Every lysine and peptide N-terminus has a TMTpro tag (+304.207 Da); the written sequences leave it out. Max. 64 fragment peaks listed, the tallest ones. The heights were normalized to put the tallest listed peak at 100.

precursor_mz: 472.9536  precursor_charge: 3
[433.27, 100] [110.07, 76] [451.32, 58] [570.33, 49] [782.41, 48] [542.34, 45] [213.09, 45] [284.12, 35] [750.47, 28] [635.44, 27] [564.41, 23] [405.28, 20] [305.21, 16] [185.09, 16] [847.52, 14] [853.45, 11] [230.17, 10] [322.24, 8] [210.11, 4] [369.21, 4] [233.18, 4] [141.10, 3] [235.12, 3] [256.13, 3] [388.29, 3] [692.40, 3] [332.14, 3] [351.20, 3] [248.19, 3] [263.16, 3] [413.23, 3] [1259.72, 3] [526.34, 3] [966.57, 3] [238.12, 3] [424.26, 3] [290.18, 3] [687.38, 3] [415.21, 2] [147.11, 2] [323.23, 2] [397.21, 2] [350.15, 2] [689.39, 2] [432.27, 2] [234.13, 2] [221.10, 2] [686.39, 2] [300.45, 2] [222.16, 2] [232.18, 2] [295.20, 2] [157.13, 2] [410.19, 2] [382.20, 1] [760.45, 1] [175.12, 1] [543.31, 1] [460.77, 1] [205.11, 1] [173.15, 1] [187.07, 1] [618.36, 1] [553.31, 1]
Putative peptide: QHPDALK [99%]
Modifications: only the fixed ones
Precursor mass error: +0.5 ppm
Intensity explained: 85%
Bonds covered: 6 of 6
Precursor neutral mass: 1415.839 Da
Fragment ions:
110.07,H immonium
185.09,int PD-CO
187.07,int DA
213.09,int PD
235.12,int HP
284.12,int PDA
305.21,tag ion
350.15,int HPD
397.21,int PDAL
405.28,a(1)
424.26,y(5)++
433.27,b(1)
451.32,y(1)
542.34,a(2)
553.31,b(2)-NH3
564.41,y(2)
570.33,b(2)
635.44,y(3)
750.47,y(4)
782.41,b(4)
847.52,y(5)
853.45,b(5)
966.57,y(6)-H2O

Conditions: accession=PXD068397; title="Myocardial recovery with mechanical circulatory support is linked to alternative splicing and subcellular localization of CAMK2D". Sampled organism(s): Homo sapiens. Protein cleavage by trypsin. Acquisition instrument: Q Exactive HF-X. Charge deconvolution was applied to those fragments whose charge was readable.